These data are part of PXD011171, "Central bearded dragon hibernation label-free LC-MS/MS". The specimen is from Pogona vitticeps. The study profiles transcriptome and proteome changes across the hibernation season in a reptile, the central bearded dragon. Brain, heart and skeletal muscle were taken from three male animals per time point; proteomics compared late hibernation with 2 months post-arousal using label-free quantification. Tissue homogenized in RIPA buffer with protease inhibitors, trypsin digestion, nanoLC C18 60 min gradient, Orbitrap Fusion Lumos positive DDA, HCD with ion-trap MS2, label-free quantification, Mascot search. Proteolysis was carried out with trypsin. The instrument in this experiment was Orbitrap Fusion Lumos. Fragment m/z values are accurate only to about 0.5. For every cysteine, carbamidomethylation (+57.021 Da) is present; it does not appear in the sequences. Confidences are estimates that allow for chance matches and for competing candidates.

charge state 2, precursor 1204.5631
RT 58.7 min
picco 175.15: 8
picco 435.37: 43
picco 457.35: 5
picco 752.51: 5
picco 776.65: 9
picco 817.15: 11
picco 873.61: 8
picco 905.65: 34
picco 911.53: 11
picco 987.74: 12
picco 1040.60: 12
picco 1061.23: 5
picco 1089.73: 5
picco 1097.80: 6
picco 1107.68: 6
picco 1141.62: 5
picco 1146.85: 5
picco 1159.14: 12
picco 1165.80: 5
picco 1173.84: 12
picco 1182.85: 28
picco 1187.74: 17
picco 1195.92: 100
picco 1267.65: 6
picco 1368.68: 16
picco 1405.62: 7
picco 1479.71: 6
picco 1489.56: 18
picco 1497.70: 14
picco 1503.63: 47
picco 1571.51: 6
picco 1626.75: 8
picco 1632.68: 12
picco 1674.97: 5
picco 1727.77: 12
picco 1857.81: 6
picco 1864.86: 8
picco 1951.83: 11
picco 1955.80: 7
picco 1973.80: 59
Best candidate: VNSRSHTEETCSDELIDFLR, probability 0.99
Chemical formula: C99H158N30O38S
Share of listed intensity explained: 79%
Bond coverage: 14 of 19
From protein: Cytochrome b-c1 complex subunit 6 (UQCRH, A0ABM5G7Q4)
Taxon: Pogona vitticeps
Measured neutral mass: 2407.112 Da
Order not shown by the fragments: V1-R4, S12-D13, I16-D17
Fragment assignments:
175.15: y1
435.37: y3
457.35: b4
752.51: b13++
776.65: y6
817.15: b14++
873.61: b15++
905.65: y7
911.53: b8
987.74: b17++
1040.60: b9
1061.23: b18++
1107.68: y9
1141.62: b10
1195.92: parent-H2O++
1267.65: y10
1368.68: y11
1479.71: y12-H2O
1497.70: y12
1503.63: b13
1626.75: y13
1632.68: b14
1727.77: y14
1864.86: y15
1951.83: y16
1955.80: b17-H2O
1973.80: b17